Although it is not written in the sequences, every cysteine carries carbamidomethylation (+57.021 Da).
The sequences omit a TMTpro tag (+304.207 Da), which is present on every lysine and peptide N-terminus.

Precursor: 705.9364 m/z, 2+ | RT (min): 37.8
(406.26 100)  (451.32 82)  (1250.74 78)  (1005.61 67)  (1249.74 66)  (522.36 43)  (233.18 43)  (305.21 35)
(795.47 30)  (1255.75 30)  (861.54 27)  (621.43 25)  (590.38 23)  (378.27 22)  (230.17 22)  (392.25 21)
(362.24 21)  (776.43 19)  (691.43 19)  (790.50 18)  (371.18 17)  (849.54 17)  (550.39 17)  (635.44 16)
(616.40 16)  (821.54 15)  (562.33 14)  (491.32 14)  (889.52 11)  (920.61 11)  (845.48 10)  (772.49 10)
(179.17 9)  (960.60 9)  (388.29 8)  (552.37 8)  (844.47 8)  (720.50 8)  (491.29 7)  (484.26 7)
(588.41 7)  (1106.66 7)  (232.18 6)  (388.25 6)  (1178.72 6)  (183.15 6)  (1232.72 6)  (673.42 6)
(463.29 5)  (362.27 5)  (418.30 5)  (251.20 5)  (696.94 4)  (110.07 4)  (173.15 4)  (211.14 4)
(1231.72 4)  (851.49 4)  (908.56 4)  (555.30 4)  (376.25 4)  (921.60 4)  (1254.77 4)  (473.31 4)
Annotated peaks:
305.21,cleaved tag
371.18,internal-PIC
378.27,a1
406.26,b1
451.32,y1
484.26,internal-PICI
522.36,y2
555.30,internal-PICIA
588.41,a3
616.40,b3
635.44,y3
696.94,parent-H2O^2
776.43,b4
795.47,y4
889.52,b5
908.56,y5
1005.61,y6
Likeliest peptide: TPICIAK
Confidence in the match: 0.99
Could also be: none
Calculated monoisotopic mass: 1409.8562 Da | Precursor error: +1.5 ppm | Explained intensity: 42% | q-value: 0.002 | Measured neutral mass: 1409.858 Da | Termini: one end was not made by the enzyme | Residues whose order the peaks leave open: none

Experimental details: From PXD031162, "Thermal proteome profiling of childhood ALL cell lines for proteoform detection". The sample comes from Homo sapiens. Experimental condition: material: cells; health: childhood B cell precursor acute lymphoblastic leukemia; extract: soluble protein after heat treatment; fraction: 57. Peptides were generated by digestion with trypsin. MS instrument: Q Exactive HF | fragmentation: HCD.